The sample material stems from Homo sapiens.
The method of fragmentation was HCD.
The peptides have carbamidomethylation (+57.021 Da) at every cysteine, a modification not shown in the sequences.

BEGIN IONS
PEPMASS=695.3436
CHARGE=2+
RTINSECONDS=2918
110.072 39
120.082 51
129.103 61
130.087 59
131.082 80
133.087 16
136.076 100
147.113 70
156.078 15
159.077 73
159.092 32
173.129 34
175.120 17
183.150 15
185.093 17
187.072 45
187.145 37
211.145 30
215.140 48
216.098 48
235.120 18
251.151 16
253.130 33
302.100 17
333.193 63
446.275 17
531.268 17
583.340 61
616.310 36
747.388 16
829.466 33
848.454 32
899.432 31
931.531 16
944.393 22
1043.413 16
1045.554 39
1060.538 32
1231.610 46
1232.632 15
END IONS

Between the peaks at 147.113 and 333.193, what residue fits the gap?
Difference 186.080, in line with tryptophan (W) (residue mass 186.079).

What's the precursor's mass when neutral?
Taking the proton mass 1.00728 off the m/z and then multiplying by 2 gives 1388.673 Da.

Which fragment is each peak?
110.072 is Imm-H | 120.082 is Imm-F | 129.103 is y1-H2O | 130.087 is y1-NH3 | 131.082 is a2 | 147.113 is y1 | 159.077 is b2 | 159.092 is Imm-W | 187.072 is internal GE | 216.098 is b3 | 251.151 is internal HI | 302.100 is internal GED | 333.193 is y2 | 446.275 is y3 | 583.340 is y4 | 616.310 is y10^2 | 829.466 is y6 | 1045.554 is y8 | 1231.610 is y10

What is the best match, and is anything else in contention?
SAGEDTFVHIWK
Reliability: 0.99
Other contenders: -